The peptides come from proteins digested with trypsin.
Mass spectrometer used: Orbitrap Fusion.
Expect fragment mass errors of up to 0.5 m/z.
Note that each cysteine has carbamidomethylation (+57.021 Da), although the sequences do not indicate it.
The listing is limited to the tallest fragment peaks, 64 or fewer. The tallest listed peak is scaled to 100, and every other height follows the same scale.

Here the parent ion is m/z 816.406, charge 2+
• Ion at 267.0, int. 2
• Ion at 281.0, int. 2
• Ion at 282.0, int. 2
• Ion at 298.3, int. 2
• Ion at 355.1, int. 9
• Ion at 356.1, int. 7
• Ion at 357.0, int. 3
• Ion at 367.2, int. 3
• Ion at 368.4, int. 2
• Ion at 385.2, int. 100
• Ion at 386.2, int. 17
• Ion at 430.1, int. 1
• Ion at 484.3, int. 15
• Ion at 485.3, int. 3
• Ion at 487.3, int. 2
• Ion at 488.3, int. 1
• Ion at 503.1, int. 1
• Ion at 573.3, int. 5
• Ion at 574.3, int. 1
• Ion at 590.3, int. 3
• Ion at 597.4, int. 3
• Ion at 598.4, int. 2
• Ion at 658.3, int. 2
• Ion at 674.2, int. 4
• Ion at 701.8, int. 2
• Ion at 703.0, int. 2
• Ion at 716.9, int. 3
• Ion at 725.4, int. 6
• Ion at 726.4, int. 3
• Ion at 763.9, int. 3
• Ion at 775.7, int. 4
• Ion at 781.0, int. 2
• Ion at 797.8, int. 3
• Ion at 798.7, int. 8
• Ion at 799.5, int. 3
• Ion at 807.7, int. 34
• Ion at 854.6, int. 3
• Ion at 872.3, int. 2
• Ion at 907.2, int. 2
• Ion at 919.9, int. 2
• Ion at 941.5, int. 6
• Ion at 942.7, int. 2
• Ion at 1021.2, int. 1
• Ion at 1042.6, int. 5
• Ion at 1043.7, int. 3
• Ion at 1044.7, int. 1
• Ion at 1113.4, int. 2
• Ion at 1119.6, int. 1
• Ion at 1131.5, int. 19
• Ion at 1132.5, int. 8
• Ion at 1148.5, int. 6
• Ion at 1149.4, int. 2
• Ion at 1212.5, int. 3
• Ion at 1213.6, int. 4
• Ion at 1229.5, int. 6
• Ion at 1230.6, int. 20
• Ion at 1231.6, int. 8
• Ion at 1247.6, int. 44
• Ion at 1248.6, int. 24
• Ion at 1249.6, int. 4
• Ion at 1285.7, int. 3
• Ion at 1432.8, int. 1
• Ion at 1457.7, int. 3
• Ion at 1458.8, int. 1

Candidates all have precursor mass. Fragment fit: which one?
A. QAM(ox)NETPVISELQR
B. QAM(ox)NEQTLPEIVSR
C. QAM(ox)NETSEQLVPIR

Answer: C, QAM(ox)NETSEQLVPIR. Count the b and y ions that match: 7 for A, 6 for B and 15 for C.

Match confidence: near certain
Fragment ions:
m/z 385.2: y3+
m/z 1247.6: b11+
m/z 807.7: prec-H2O++
m/z 1248.6: b11+ isotope
m/z 1230.6: b11-NH3+
m/z 1131.5: b10-NH3+
m/z 386.2: y3+ isotope
m/z 484.3: y4+
m/z 1231.6: b11-NH3+ isotope
m/z 1132.5: b10-NH3+ isotope
m/z 1148.5: b10+
m/z 941.5: y8+
m/z 1229.5: b11-H2O+
m/z 725.4: y6+
m/z 1042.6: y9+
m/z 573.3: b5-NH3+
m/z 674.2: b6-NH3+
m/z 597.4: y5+
m/z 1043.7: y9+ isotope
m/z 485.3: y4+ isotope
m/z 854.6: y7+
m/z 367.2: y3-H2O+
m/z 726.4: y6+ isotope
m/z 716.9: y12++
m/z 1457.7: b13+
m/z 590.3: b5+
m/z 1285.7: y11+
m/z 1149.4: b10+ isotope
m/z 942.7: y8+ isotope
m/z 574.3: b5-NH3+ isotope
m/z 1458.8: b13+ isotope